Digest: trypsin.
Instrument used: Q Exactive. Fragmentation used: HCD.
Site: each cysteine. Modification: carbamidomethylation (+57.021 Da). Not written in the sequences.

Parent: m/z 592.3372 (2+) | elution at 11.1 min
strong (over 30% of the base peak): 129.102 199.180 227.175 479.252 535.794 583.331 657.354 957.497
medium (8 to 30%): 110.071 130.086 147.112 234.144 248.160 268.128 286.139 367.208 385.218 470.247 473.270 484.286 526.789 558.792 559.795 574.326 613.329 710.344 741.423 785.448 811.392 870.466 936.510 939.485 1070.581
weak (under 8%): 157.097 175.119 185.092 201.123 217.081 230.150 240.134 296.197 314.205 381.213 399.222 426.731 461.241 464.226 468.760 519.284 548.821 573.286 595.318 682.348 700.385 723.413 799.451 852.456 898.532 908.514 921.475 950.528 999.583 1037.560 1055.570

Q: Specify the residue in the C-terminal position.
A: Residue: lysine (K).

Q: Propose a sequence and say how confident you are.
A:
  LLSEKEVHTK, probability 99%

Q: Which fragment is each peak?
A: H immonium (110.071); y1-H2O (129.102); y1-NH3 (130.086); y1 (147.112); a2 (199.180); internal LS (201.123); internal SE (217.081); b2 (227.175); y2-H2O (230.150); y2 (248.160); b3-H2O (296.197); b3 (314.205); y3-H2O (367.208); y3 (385.218); y7-H2O²⁺ (426.731); b8²⁺ (468.760); y8-H2O²⁺ (470.247); y8²⁺ (479.252); y4 (484.286); b9²⁺ (519.284); y9-H2O²⁺ (526.789); y9²⁺ (535.794); precursor-H2O²⁺ (583.331); y5-H2O (595.318); y5 (613.329); b6 (700.385); y6-H2O (723.413); y6 (741.423); b7 (799.451); y7-H2O (852.456); y7 (870.466); a8 (908.514); b8 (936.510); y8-H2O (939.485); y8 (957.497); b9 (1037.560); y9 (1070.581)

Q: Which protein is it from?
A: Nucleoprotein TPR (TPR, P12270), residues 1357 to 1366.